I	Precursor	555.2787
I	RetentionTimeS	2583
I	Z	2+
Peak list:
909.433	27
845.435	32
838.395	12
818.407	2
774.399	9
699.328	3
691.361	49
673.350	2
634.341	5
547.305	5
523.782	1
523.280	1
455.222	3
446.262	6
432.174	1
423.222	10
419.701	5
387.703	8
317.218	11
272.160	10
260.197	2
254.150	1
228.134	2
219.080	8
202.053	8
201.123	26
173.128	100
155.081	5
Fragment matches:
260.197	y2 +LK
317.218	y3 +G
446.262	y4 +E
547.305	y5 +T
634.341	y6 +S
691.361	y7 +G
838.395	y8 +M[+15.9949]
419.701	y8(2+)
909.433	y9 +A
455.222	y9(2+)
201.123	b2 +SI
272.160	b3 +A
673.350	y7-H2O
774.399	y8-CH4SO
387.703	y8-CH4SO(2+)
845.435	y9-CH4SO
423.222	y9-CH4SO(2+)
254.150	b3-H2O
173.128	a2
523.280	precursor-CH4SO(2+)
219.080	AM[+15.9949] internal
523.782	precursor-CH4SO(2+) 13C
Peptide candidates: {"SIAM[+15.9949]GSTEGLK": "secure"}
Molecular formula: C45H80N12O18S
Calculated mass: 1108.5434 Da
Mass error: -0.5 ppm
Backbone bonds with an ion: 8 of 10
Order not fixed by the main ion series: S1-I2, L10-K11

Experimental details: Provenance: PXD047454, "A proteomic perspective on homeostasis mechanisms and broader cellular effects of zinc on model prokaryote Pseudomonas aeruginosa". The sample was taken from Pseudomonas aeruginosa PAO1. Sample conditions: material: cells; medium: M9 minimal medium; time: 16 h (mid-log phase). The digestion used trypsin. Which instrument? Q Exactive.